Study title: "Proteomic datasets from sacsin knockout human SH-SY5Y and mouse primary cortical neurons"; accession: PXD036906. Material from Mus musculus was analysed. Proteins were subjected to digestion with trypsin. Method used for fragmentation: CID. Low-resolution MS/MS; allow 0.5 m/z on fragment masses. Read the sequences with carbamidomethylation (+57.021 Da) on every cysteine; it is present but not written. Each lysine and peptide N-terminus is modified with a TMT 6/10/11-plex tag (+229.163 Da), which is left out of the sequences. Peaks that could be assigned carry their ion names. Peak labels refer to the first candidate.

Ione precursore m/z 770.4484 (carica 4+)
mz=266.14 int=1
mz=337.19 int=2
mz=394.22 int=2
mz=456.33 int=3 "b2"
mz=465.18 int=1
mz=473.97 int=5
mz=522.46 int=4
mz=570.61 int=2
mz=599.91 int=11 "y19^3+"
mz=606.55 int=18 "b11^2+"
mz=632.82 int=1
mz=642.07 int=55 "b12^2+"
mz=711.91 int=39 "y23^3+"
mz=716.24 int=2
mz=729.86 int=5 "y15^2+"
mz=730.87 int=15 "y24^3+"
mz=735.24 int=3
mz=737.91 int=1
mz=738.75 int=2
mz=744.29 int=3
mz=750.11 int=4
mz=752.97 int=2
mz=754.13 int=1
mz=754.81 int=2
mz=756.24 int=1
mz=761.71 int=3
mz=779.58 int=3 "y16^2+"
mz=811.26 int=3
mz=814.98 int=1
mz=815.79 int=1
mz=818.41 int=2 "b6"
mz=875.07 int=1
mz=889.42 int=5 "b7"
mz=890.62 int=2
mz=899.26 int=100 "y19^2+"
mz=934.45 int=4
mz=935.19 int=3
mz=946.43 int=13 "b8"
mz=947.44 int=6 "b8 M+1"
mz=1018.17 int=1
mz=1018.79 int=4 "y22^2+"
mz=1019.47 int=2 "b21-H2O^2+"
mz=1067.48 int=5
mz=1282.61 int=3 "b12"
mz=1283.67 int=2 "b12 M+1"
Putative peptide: LLPPPAAGPPAAPAAVPPAAVPARPTAPASR (0.90)
Modified residues: only the fixed ones
Formula: C139[13C]4H233N38[15N]O36
Calculated monoisotopic mass: 3077.7705 Da
Precursor mass error: -1.9 ppm
Bond coverage: 9 of 30
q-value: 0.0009
From protein: Serine/threonine-protein kinase SIK3 (Sik3, Q6P4S6)
Neutral mass: 3077.764 Da